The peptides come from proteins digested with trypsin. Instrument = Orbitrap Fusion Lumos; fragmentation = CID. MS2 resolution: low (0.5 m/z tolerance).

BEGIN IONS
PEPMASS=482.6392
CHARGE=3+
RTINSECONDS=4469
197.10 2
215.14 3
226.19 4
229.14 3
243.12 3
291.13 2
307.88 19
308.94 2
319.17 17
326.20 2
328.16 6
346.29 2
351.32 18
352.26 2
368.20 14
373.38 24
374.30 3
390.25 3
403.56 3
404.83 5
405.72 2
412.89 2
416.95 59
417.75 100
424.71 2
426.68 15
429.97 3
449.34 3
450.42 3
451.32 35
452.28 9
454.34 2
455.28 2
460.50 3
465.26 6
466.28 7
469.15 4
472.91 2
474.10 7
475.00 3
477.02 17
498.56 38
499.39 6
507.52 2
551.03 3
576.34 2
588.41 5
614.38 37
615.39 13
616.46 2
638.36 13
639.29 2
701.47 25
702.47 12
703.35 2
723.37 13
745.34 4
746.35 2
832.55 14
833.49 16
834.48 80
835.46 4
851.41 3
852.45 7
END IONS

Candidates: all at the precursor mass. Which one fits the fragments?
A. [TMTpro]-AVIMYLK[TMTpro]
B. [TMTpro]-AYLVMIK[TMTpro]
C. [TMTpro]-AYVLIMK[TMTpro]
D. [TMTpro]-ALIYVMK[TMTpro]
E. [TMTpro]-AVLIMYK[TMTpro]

[TMTpro]-AVLIMYK[TMTpro] (E).

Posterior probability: 95%
Explained peaks: b5^2+ (416.95); b6^2+ (498.56); y2 (614.38); y1 (451.32); b4 (701.47); y3^2+ (373.38); y2^2+ (307.88); b4^2+ (351.32); precursor-H2O^3+ (477.02); b5 (832.55); y2 iso1 (615.39); b4 iso1 (702.47); y1 iso1 (452.28); b3 (588.41); y3 (745.34); y4^2+ (429.97); y3 iso1 (746.35)